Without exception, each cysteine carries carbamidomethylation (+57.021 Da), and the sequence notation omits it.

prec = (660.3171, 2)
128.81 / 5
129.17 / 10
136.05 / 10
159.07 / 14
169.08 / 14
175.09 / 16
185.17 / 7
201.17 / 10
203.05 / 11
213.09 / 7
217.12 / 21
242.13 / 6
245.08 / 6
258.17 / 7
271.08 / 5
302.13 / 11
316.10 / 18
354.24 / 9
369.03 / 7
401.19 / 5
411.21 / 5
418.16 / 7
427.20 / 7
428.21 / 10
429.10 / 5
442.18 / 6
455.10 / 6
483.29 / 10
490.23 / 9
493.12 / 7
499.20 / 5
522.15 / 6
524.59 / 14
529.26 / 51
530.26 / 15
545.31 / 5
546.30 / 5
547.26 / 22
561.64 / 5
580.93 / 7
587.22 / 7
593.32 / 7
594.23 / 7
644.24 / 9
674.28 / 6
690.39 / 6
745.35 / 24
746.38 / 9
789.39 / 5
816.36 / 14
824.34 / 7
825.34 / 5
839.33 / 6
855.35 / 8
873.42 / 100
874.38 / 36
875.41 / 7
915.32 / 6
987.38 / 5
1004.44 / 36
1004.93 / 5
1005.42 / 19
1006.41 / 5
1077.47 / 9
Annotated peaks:
175.09: y1 +R
428.21: y4 +GPV
529.26: y5 +T
644.24: y6 +D
745.35: y7 +T
816.36: y8 +A
873.42: y9 +G
1004.44: y10 +M
203.05: b2 +SD
316.10: b3 +I
354.24: y3-17
411.21: y4-17
855.35: y9-18
987.38: y10-17
547.26: a6
530.26: y5 isotope
746.38: y7 isotope
874.38: y9 isotope
Match: SDIMGATDTGPVR (very high, 99%)
Modifications: none; Elemental formula: C53H90N16O21S; Calculated monoisotopic mass: 1318.6187 Da; Mass error: +0.7 ppm; Share of listed intensity explained: 53%; Bond coverage: 9 of 12; Protein: Protein serine/threonine phosphatase (Tery_1950, Q113X1); Taxon: Trichodesmium erythraeum; Order not fixed by the main ion series: S1-D2, G10-V12

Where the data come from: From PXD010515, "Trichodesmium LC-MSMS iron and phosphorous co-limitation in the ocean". The sample comes from Trichodesmium erythraeum IMS101. Recorded for this sample: strain: IMS101. Enzyme: trypsin. Acquired on Orbitrap Fusion. Fragment tolerance: 0.5 m/z.